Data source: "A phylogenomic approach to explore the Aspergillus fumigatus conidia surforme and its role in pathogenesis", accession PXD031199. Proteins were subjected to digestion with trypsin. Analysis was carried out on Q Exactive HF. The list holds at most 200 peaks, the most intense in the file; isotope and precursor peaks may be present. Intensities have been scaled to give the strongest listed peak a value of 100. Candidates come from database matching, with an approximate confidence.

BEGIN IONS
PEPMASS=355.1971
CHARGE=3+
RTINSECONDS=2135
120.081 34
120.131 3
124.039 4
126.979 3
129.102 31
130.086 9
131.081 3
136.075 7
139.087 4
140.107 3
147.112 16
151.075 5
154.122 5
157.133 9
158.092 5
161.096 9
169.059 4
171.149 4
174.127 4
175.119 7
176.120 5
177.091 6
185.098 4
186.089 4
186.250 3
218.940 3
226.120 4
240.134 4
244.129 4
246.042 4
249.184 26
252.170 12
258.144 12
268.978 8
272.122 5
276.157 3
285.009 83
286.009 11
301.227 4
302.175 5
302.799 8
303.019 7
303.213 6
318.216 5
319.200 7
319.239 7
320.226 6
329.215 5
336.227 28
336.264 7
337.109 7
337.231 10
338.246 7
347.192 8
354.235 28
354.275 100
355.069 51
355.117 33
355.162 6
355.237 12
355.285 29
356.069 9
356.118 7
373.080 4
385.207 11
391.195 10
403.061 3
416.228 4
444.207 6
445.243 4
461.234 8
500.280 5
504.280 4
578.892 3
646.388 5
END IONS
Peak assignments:
y_1+: 147.112
y_2+: 276.157
y_3+: 347.192
y_4+: 461.234
b_3+: 391.195
b_4+: 504.280
b_5++: 302.175
y_1-H2O+: 129.102
y_1-NH3+: 130.086
y_2-H2O+: 258.144
y_4-NH3+: 444.207
b_4-NH3++: 244.129
imm. F: 120.081
Match: FKDIVNAEK - 99%
Modifications: none
Calculated mass: 1062.5710 Da
Mass error: -1.4 ppm
Intensity explained: 18%
Bonds covered: 6 of 8
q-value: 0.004
Protein: chitinase (AFUA_3G07160, A4D9F7)
Protein positions: 390-398
Observed mass: 1062.569 Da
Stretches of unproven order: F1-D3